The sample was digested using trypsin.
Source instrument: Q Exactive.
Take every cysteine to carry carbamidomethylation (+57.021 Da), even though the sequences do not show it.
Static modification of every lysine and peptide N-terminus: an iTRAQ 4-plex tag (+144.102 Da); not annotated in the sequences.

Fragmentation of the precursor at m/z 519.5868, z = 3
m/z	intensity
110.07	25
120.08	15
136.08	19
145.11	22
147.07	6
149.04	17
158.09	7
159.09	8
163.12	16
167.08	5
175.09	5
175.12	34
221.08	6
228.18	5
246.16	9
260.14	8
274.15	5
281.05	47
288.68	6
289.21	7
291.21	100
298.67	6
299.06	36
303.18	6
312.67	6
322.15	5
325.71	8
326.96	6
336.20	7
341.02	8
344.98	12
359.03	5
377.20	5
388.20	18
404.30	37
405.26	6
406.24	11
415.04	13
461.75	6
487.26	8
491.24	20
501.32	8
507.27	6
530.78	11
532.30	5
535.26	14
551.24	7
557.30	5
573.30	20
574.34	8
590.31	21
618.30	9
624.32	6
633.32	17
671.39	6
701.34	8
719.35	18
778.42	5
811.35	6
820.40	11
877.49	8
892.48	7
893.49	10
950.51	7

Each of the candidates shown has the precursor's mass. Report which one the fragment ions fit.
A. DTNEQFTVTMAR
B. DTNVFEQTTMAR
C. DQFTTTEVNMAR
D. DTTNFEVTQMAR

C; DQFTTTEVNMAR. Matches (b and y ions) = 4 for A, 4 for B, 10 for C and 5 for D.

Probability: 0.99
Interpreted peaks: 175.12 (y(1) +R); 246.16 (y(2) +A); 377.20 (y(3) +M); 491.24 (y(4) +N); 590.31 (y(5) +V); 719.35 (y(6) +E); 820.40 (y(7) +T); 260.14 (b(1) +D); 388.20 (b(2) +Q); 535.26 (b(3) +F); 158.09 (y(1)-NH3); 701.34 (y(6)-H2O); 618.30 (b(4)-H2O); 507.27 (a(3)); 120.08 (Imm-F); 145.11 (intact tag)